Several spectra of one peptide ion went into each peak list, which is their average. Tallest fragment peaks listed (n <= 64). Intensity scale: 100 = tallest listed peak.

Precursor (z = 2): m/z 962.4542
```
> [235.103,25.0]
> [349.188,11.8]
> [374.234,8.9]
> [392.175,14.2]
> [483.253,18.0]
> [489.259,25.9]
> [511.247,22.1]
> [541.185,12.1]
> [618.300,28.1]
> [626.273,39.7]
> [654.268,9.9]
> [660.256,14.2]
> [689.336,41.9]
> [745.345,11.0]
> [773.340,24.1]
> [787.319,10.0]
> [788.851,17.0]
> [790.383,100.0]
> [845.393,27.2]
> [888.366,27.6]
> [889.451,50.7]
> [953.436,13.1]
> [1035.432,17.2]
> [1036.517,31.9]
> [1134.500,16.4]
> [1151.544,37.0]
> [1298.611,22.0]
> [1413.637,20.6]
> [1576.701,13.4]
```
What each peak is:
- y3, 374.234
- y4, 489.259
- y5, 618.300
- y6, 689.336
- y7, 790.383
- y8, 889.451
- y9, 1036.517
- y10, 1151.544
- y11, 1298.611
- y12, 1413.637
- y13, 1576.701
- y13(2+), 788.851
- y14(2+), 845.393
- b2, 235.103
- b4, 511.247
- b5, 626.273
- b6, 773.340
- b7, 888.366
- b8, 1035.432
- b9, 1134.500
- a4, 483.253
- a6, 745.345
- precursor-H2O(2+), 953.436
- IYD internal, 392.175
- YDFD internal, 541.185
Sequence: YAIYDFDFVTAEDVQK, probability 0.99
Theoretical neutral mass: 1922.8938 Da
Species: Zea mays
Order not fixed by the main ion series: Y1-A2, V14-K16

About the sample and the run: Organism(s): Zea mays. Method used for fragmentation: CID.